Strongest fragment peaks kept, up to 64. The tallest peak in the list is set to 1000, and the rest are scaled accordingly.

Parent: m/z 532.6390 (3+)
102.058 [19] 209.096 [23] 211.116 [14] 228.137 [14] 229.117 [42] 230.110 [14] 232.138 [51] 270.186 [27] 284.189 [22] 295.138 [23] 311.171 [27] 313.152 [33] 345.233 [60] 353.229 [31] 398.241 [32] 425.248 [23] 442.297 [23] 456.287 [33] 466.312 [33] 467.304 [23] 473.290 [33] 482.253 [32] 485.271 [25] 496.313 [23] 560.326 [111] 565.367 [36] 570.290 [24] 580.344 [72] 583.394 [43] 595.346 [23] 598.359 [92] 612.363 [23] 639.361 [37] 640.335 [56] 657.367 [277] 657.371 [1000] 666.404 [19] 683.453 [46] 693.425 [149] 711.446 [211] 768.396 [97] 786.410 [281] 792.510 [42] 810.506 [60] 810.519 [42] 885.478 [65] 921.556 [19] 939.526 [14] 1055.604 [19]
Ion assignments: 232.138 is y2 +GR | 345.233 is y3 +L | 473.290 is y4 +Q | 560.326 is y5 +S | 657.367 is y6 +P | 786.410 is y7 +E | 885.478 is y8 +V | 1055.604 is y10 +GL | 228.137 is b2 +VQ | 598.359 is b6 | 711.446 is b7 +L | 810.506 is b8 +V | 939.526 is b9 +E | 639.361 is y6-H2O | 640.335 is y6-NH3 | 768.396 is y7-H2O | 211.116 is b2-NH3 | 311.171 is b3-H2O | 580.344 is b6-H2O | 693.425 is b7-H2O | 792.510 is b8-H2O | 921.556 is b9-H2O | 683.453 is a7 | 229.117 is int(VE) | 230.110 is int(QT) | 270.186 is int(VLG) | 295.138 is int(PSQ-H2O) | 313.152 is int(PSQ) | 102.058 is imm(E)
Candidate peptides:
  VQTVLGLVEPSQLGR - 99%
Elemental formula: C70H122N20O22; Calculated monoisotopic mass: 1594.9043 Da; Bond coverage: 10 of 14; Residues whose order the peaks leave open: V1-Q2, T3-L5, G14-R15

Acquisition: Digestion of the proteins employed trypsin.